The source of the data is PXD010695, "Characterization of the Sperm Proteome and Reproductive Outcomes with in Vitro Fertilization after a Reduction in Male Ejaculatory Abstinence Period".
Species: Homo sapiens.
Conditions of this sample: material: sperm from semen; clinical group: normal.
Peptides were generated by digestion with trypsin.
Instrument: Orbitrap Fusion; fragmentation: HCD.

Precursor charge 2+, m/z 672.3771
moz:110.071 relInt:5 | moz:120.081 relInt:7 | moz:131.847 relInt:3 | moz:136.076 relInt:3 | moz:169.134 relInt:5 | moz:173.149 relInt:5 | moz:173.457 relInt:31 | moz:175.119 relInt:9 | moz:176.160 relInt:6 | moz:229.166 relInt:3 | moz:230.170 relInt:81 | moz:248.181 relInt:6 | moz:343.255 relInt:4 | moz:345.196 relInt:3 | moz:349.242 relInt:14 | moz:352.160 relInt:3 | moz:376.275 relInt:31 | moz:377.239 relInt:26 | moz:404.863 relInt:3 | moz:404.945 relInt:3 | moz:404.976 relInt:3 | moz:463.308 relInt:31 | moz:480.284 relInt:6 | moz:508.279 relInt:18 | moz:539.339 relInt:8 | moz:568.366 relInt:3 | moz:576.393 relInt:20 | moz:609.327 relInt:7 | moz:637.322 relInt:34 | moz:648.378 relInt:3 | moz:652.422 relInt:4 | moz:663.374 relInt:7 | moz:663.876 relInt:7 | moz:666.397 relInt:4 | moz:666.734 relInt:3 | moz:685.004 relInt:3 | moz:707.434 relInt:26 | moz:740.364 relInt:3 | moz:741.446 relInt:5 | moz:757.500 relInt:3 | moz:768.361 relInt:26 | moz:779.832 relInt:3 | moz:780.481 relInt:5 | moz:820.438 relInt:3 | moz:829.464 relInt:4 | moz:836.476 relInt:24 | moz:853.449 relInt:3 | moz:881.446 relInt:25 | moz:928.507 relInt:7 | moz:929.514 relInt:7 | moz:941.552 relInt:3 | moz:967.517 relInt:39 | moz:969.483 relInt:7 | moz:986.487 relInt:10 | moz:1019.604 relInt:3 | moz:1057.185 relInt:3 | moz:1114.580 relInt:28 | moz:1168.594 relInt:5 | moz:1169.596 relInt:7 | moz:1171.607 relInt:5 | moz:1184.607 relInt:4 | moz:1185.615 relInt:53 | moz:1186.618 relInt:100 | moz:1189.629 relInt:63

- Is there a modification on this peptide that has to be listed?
  Yes, the peptide carries a TMT 6/10/11-plex tag on the N-terminus and a TMT 6/10/11-plex tag on K7.

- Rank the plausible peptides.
  1. [TMT6plex]-FMEMLSK[TMT6plex]: 99%

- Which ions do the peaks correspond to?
  y1 +K[TMT6plex] at 376.275; y2 +S at 463.308; y3 +L at 576.393; y4 +M at 707.434; y5 +E at 836.476; y6 +M at 967.517; b1 +[TMT6plex]-F at 377.239; b2 +M at 508.279; b3 +E at 637.322; b4 +M at 768.361; b5 +L at 881.446; a1 at 349.242; a2 at 480.284; a3 at 609.327; a4 at 740.364; a5 at 853.449; precursor-H2O++ at 663.374; imm(F) at 120.081; intact tag at 230.170; precursor-H2O++ iso1 at 663.876